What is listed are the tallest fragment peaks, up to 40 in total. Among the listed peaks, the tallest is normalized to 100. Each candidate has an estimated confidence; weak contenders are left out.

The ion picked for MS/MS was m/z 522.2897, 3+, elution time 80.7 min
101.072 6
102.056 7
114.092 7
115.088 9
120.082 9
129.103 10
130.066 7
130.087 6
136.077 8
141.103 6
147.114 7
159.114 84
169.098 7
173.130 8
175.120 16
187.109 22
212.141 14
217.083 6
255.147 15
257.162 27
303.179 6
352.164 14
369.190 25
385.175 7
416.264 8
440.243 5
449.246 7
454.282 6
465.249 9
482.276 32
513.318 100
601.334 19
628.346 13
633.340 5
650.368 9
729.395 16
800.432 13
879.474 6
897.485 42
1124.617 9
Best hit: SVPRN[Deamidated]LPATDPLQR
Probability correct: 0.75
Runners-up: SVPR[Deamidated]NLPATDPLQR [0.20]
These differ only in where the modification sits.
Neutral mass: 1563.847 Da
Peak assignments, taking the likeliest candidate:
- imm Q, 101.07
- a2, 159.11
- b2-H2O, 169.10
- y1, 175.12
- b2, 187.11
- internal-TD, 217.08
- y4++, 257.16
- y2, 303.18
- internal-PRN[Deamidated], 369.19
- internal-PATD, 385.18
- y3, 416.26
- y8-H2O++, 440.24
- y8++, 449.25
- internal-PRN[Deamidated]L, 482.28
- y4, 513.32
- y5, 628.35
- b6-H2O, 650.37
- y6, 729.40
- y7, 800.43
- y8-H2O, 879.47
- y8, 897.49

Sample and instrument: Organism: Homo sapiens. Sample conditions: material: saliva; clinical group: healthy; fraction: 2. The proteins were cleaved with trypsin. Method used for fragmentation: HCD.